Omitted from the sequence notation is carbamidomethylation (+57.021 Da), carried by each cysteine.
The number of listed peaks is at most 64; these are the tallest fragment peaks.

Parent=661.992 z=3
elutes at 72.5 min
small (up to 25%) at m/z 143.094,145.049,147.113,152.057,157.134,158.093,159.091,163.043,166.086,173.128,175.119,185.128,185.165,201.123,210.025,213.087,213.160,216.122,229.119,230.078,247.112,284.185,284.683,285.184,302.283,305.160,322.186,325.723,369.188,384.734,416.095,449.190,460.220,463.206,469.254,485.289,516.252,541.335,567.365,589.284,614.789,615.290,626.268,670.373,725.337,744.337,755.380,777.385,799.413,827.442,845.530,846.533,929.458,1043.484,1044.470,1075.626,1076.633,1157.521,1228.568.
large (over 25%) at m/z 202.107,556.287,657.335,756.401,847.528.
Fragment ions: 175.119: y(1), 322.186: y(2), 469.254: y(3), 556.287: y(4), 657.335: y(5), 756.401: y(6), 827.442: y(7), 185.128: b(2), 541.335: b(5), 670.373: b(6), 799.413: b(7), 1043.484: b(9), 1157.521: b(10), 1228.568: b(11), 614.789: b(11) 2+, 158.093: y(1)-NH3, 305.160: y(2)-NH3, 157.134: a(2), 173.128: int. VT-CO, 201.123: int. VT, 229.119: int. LD, 230.078: int. DN, 615.290: b(11) 2+ 13C
Putative peptide: ALKLDEEEDNAVTSFFR
Confidence: 99%
Competing matches: none
Modified residues: none; Chemical formula: C87H134N22O31; Share of listed intensity explained: 47%; Bond coverage: 12 of 16; Organism: Ectocarpus siliculosus; Observed mass: 1982.954 Da

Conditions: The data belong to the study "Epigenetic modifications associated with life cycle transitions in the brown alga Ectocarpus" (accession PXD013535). The sample comes from Ectocarpus siliculosus. Sample details: strain: Ec32; material: histones from isolated nuclei; extract: acid-extracted histones, SDS-PAGE gel band, protease digest. Enzyme used for proteolysis: trypsin. Instrument used: Q Exactive HF-X. Fragmentation used: HCD.